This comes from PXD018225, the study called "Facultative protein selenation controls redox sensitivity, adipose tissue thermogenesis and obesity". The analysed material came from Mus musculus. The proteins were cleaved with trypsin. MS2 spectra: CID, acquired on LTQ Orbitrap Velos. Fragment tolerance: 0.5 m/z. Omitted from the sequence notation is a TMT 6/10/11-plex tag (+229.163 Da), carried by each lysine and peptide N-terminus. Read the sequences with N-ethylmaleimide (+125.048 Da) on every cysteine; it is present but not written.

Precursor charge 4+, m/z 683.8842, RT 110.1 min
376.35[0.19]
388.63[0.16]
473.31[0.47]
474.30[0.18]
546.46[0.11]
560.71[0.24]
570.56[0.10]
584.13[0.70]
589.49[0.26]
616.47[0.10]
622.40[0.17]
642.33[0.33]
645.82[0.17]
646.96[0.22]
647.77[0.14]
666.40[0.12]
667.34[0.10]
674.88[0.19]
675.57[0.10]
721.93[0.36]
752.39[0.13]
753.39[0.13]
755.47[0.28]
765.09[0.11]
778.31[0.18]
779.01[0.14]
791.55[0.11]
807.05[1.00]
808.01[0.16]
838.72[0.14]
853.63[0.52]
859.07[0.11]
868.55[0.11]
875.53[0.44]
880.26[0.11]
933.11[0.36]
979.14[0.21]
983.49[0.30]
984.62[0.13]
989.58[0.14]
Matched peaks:
m/z 388.63: y4^2
m/z 721.93: y9^2
m/z 778.31: y10^2 +L
m/z 807.05: y11^2 +G
m/z 875.53: y12^2 +H
m/z 584.13: y12^3
m/z 933.11: y13^2 +D
m/z 989.58: y14^2 +L
m/z 642.33: b4
m/z 755.47: b5 +L
m/z 868.55: b6 +L
m/z 983.49: b7 +D
m/z 560.71: b8^2 +H
m/z 589.49: b9^2 +G
m/z 645.82: b10^2 +L
m/z 791.55: b12^2 +YQ
m/z 979.14: b15^2 +FLD
m/z 853.63: b18^3 +EKD
m/z 984.62: b7+i
Top hit: AELVLLDHGLYQFLDEKDR 99%
Theoretical neutral mass: 2731.4951 Da
Mass error: +4.6 ppm
Cleavages seen: 10 of 18
Taxon: Mus musculus